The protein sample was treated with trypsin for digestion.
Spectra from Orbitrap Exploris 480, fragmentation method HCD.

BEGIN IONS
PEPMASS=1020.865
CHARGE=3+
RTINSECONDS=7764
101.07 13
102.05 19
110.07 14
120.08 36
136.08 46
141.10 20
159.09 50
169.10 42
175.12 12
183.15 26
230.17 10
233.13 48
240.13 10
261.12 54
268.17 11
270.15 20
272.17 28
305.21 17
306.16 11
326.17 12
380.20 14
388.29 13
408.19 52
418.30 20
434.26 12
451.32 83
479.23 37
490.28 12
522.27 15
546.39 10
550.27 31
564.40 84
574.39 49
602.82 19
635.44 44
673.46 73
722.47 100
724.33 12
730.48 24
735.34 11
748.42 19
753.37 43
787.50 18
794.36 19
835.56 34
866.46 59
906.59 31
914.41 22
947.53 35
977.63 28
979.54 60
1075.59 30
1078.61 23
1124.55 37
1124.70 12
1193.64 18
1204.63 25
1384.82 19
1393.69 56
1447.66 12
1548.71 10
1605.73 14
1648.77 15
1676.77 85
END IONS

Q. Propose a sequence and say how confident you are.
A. (tmtpro)-IGVVGGC(cam)QEY(ph)TGAPYFAAISALK(tmtpro)
Assignment confidence: 0.99

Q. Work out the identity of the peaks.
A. 451.32 y1+; 564.40 y2+; 635.44 y3+; 722.47 y4+; 835.56 y5+; 906.59 y6+; 977.63 y7+; 1124.70 y8+; 1384.82 y10+; 418.30 b1+; 574.39 b3+; 673.46 b4+; 730.48 b5+; 787.50 b6+; 947.53 b7+; 1075.59 b8+; 1204.63 b9+; 1447.66 b10+; 1548.71 b11+; 1605.73 b12+; 1676.77 b13+; 546.39 a3+; 1648.77 a13+; 141.10 int(AP-CO); 169.10 int(AP); 233.13 int(PY-CO); 261.12 int(PY); 408.19 int(PYF); 479.23 int(APYF); 550.27 int(PYFAA); 101.07 imm Q; 102.05 imm E; 120.08 imm F; 136.08 imm Y; 305.21 whole tag

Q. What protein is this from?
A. ATP-dependent (S)-NAD(P)H-hydrate dehydratase (NAXD, Q8IW45), residues 76 to 98.